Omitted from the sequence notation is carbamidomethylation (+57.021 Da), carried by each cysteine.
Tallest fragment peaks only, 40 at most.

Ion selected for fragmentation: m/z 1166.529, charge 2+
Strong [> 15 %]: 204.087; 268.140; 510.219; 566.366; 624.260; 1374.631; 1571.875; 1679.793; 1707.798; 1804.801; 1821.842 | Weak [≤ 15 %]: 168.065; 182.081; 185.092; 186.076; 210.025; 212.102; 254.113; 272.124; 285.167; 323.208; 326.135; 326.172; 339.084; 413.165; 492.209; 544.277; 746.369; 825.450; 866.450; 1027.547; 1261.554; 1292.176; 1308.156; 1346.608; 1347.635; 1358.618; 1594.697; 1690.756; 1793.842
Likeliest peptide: not identified
Measured neutral mass: 2331.043 Da

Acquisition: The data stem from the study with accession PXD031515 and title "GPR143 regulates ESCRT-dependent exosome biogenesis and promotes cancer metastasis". The sample under study is from Homo sapiens. Run on Q Exactive.